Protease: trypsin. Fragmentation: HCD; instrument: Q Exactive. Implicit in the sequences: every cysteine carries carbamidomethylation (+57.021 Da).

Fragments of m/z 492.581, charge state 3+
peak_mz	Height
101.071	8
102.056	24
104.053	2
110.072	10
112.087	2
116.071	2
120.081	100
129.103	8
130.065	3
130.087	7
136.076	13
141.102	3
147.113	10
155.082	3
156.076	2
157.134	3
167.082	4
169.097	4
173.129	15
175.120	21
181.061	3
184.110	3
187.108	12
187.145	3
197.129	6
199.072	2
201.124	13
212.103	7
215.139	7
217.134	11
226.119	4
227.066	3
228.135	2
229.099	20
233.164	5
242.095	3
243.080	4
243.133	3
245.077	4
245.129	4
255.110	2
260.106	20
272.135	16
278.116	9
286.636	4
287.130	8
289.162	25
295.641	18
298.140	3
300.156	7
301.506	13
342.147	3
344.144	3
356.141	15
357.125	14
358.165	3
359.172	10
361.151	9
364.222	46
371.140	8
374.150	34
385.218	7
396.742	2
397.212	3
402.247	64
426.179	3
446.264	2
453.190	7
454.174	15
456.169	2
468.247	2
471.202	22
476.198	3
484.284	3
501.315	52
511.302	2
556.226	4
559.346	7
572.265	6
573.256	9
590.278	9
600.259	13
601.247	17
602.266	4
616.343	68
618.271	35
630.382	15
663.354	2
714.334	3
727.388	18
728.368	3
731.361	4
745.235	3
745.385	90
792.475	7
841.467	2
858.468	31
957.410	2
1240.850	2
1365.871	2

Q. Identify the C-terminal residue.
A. That is arginine (R).

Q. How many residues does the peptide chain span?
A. 12 residues long.

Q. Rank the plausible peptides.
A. QMNPFIEDVLNR
ID confidence: very strong, 99%

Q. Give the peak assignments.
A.
- 175.120: y1
- 289.162: y2
- 402.247: y3
- 501.315: y4
- 616.343: y5
- 745.385: y6
- 858.468: y7
- 260.106: b2
- 374.150: b3
- 471.202: b4
- 618.271: b5
- 731.361: b6
- 272.135: y2-NH3
- 385.218: y3-NH3
- 484.284: y4-NH3
- 242.095: b2-H2O
- 243.080: b2-NH3
- 356.141: b3-H2O
- 357.125: b3-NH3
- 453.190: b4-H2O
- 454.174: b4-NH3
- 600.259: b5-H2O
- 601.247: b5-NH3
- 714.334: b6-NH3
- 957.410: b8-H2O
- 101.071: a1
- 590.278: a5
- 184.110: NP-CO internal
- 212.103: NP internal
- 215.139: IE-CO internal
- 217.134: PF-CO internal
- 227.066: ED-H2O internal
- 228.135: LN internal
- 243.133: IE internal
- 245.077: ED internal
- 245.129: PF internal
- 344.144: EDV internal
- 359.172: NPF internal
- 102.056: immonium E
- 104.053: immonium M
- 112.087: immonium R-NH3
- 120.081: immonium F